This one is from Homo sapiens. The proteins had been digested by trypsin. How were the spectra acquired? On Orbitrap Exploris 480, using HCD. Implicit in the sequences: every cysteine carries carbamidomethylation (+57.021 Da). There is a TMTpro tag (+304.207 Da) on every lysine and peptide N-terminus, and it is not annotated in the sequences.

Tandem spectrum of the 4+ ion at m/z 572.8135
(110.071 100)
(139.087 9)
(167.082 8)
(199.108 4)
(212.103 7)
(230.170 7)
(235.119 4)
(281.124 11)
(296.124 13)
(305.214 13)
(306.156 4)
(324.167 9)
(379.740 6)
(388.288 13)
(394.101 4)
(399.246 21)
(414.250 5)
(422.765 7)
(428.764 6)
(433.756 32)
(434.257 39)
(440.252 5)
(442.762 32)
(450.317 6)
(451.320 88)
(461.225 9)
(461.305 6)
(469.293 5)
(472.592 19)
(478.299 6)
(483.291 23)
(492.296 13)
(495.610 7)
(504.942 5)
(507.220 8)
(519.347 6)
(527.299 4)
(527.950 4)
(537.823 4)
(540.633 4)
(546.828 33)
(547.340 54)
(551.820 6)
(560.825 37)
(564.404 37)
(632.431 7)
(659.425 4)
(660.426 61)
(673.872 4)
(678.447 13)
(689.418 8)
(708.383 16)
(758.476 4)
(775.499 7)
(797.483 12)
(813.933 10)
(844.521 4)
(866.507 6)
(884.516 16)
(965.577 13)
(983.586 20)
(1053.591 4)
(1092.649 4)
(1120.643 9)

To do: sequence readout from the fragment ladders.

The neutral mass of the precursor (m/z 572.8135, 4+) is 2287.225 Da.

Series: y; read from: C-terminus; start: water plus a proton (19.018):
y1 451.320: +432.302 = K(+304.21)
y2 564.404: +113.084 = L/I
y3 678.447: +114.043 = N
y4 775.499: +97.052 = P
MH+ - last y ion: 1512.73 = a gap of unknown composition

Beginning at a proton (1.007), read the b ions from the N-terminus:
b1 434.257: +433.250 = E with the terminal +304.21
b2 547.340: +113.083 = L/I
b3 660.426: +113.086 = L/I
b4 797.483: +137.057 = H
b5 884.516: +87.033 = S
b6 983.586: +99.070 = V
b7 1120.643: +137.057 = H

Between the cleavages of b 1120.643 and y 775.499, by the precursor mass: 393.10 = a gap of unknown composition

From these steps alone: ELLHSVH<393.10>PNLK. Mass does not tell L from I, so L stands for either.

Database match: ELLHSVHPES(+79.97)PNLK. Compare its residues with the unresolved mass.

PES(+79.97) accounts for the 393.10 gap (calc. 393.094).
The whole peptide comes to 2287.222 Da, against 2287.225 measured.

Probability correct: 0.99
Annotation: y1 (451.320), y2 (564.404), y3 (678.447), y4 (775.499), b1 (434.257), b2 (547.340), b3 (660.426), b4 (797.483), b4++ (399.246), b5 (884.516), b5++ (442.762), b6 (983.586), b6++ (492.296), b7 (1120.643), b7++ (560.825), b9++ (673.872), y4-NH3 (758.476), y4-NH3++ (379.740), y5-H3PO4 (844.521), y5-H3PO4++ (422.765), b5-H2O (866.507), b5-H2O++ (433.756), b6-H2O (965.577), b6-H2O++ (483.291), b7-H2O++ (551.820), b10-H3PO4++ (708.383), b12-H3PO4++ (813.933), a2 (519.347), a3 (632.431), a7 (1092.649), int. PN (212.103), int. HP (235.119), int. HSV-H2O (306.156), int. HSV (324.167), int. PES(+79.97) (394.101), int. HSVH (461.225), imm. H (110.071), tag ion (305.214)